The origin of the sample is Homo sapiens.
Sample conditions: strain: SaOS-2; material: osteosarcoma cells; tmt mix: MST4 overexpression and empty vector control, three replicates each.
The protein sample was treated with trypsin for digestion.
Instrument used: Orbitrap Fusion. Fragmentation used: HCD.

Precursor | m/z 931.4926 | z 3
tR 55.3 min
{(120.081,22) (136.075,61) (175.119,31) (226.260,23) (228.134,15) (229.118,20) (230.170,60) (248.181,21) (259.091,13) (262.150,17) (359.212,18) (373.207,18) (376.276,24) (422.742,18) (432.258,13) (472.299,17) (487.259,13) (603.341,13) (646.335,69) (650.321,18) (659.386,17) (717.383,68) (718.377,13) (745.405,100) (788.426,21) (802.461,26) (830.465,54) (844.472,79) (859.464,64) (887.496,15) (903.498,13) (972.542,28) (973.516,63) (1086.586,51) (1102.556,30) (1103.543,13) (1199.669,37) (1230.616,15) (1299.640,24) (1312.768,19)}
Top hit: (+229.16)-SNSQVVEEQSYLLNIAEVQAVSR
Probability: 0.99
Also possible: n/a
PTMs: a TMT 6/10/11-plex tag on the N-terminus
Share of listed intensity explained: 68%
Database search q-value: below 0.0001
Protein match: E3 ubiquitin-protein ligase TRIM32 (TRIM32, Q13049)
Location: 216-238
Residues whose order the peaks leave open: S1-Q4, S10-Y11, V18-Q19, A20-V21
Peak annotations:
{(120.081,22)[?] (136.075,61)[imm(Y)] (175.119,31)[y1] (226.260,23)[?] (228.134,15)[internal QV] (229.118,20)[internal VE] (230.170,60)[intact tag] (248.181,21)[?] (259.091,13)[internal EE] (262.150,17)[y2] (359.212,18)[?] (373.207,18)[?] (376.276,24)[?] (422.742,18)[?] (432.258,13)[y4] (472.299,17)[?] (487.259,13)[?] (603.341,13)[?] (646.335,69)[b4] (650.321,18)[?] (659.386,17)[y6] (717.383,68)[?] (718.377,13)[?] (745.405,100)[b5] (788.426,21)[y7] (802.461,26)[?] (830.465,54)[?] (844.472,79)[b6] (859.464,64)[y8] (887.496,15)[?] (903.498,13)[?] (972.542,28)[y9] (973.516,63)[b7] (1086.586,51)[y10] (1102.556,30)[b8] (1103.543,13)[?] (1199.669,37)[y11] (1230.616,15)[b9] (1299.640,24)[b10-H2O] (1312.768,19)[y12]}